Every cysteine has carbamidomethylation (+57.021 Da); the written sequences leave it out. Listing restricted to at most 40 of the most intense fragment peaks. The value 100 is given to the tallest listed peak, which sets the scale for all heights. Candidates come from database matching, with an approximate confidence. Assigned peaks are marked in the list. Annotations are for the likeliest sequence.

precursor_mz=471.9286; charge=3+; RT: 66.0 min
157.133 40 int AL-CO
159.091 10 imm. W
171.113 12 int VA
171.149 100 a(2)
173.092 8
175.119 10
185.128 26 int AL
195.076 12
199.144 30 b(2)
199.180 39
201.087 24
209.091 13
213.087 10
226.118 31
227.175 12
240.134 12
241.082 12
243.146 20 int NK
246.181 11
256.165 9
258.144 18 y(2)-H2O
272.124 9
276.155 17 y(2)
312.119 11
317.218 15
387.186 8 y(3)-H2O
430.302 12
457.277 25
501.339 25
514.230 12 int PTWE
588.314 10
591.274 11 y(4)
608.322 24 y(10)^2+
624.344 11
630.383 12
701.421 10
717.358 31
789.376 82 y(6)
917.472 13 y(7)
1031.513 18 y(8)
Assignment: VVALNKPTWEEK
Estimated probability: 0.99
Formula: C65H104N16O19
Mass error: -1.7 ppm
Share of listed intensity explained: 54%
Bond coverage: 6 of 11
Observed mass: 1412.764 Da
Residues whose order the peaks leave open: A3-L4, P7-T8, W9-E10, E11-K12

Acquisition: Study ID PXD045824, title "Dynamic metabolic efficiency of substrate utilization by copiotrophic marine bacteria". The study's record names Alteromonas macleodii and Ruegeria pomeroyi DSS-3. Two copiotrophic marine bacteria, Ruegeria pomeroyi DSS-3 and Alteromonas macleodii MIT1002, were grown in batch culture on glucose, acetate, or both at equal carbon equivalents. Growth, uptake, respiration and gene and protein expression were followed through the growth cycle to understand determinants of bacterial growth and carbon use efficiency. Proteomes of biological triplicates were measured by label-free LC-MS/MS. Experimental condition: strain: DSS-3; material: cells; medium: acetate. The protease used was trypsin. Data were collected on Orbitrap Fusion.